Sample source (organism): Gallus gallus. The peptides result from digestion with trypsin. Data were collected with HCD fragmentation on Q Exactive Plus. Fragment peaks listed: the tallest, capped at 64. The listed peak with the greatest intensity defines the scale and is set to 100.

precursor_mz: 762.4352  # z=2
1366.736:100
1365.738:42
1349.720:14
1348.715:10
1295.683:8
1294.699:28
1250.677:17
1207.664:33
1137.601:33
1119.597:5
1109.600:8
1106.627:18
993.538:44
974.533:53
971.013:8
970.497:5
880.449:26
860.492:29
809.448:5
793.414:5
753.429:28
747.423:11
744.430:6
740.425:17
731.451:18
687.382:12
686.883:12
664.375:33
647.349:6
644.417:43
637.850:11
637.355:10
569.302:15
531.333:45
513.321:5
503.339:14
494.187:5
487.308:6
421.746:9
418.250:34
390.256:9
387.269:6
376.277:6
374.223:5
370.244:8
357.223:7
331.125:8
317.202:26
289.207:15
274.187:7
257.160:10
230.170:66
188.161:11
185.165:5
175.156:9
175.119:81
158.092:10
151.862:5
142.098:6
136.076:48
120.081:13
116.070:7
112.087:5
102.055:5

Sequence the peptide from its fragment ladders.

Precursor at m/z 762.4352 and 2+, hence neutral mass 1522.856 Da.

y ions, from the C-terminus, starting at water plus a proton (19.018):
y1 175.119: +156.101 = R
y2 274.187: +99.068 = V
y3 387.269: +113.082 = L/I
y5 664.375: +277.106 = possibly N + Y
y6 793.414: +129.039 = E
y7 880.449: +87.035 = S
y8 993.538: +113.089 = L/I
y9 1106.627: +113.089 = L/I
y10 1207.664: +101.037 = T
Intact peptide (MH+) less the final y ion: 316.20 = S with the terminal +229.16

b series, reading in from the N-terminus, initial value a proton (1.007):
b1 317.202: +316.195 = S with the terminal +229.16
b2 418.250: +101.048 = T
b3 531.333: +113.083 = L/I
b4 644.417: +113.084 = L/I
b5 731.451: +87.034 = S
b6 860.492: +129.041 = E
b7 974.533: +114.041 = N
b8 1137.601: +163.068 = Y
b9 1250.677: +113.076 = L/I
MH+ less water exceeds the last b ion by 255.18, corresponding to possibly R + V

Peptide match (tmt)-STIISENYLVR; calc. mass 1522.856 Da. The mass differences alone cannot distinguish L from I.

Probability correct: 99%
Labelled peaks: 102.055 [immonium E], 112.087 [immonium R-NH3], 136.076 [immonium Y], 158.092 [y1-NH3+], 175.119 [y1+], 230.170 [whole tag], 257.160 [y2-NH3+], 274.187 [y2+], 289.207 [a1+], 317.202 [b1+], 331.125 [internal SEN], 370.244 [y3-NH3+], 387.269 [y3+], 390.256 [a2+], 418.250 [b2+], 494.187 [internal SENY], 503.339 [a3+], 513.321 [b3-H2O+], 531.333 [b3+], 644.417 [b4+], 647.349 [y5-NH3+], 664.375 [y5+], 731.451 [b5+], 753.429 [parent-H2O++], 793.414 [y6+], 860.492 [b6+], 880.449 [y7+], 974.533 [b7+], 993.538 [y8+], 1106.627 [y9+], 1109.600 [a8+], 1119.597 [b8-H2O+], 1137.601 [b8+], 1207.664 [y10+], 1250.677 [b9+]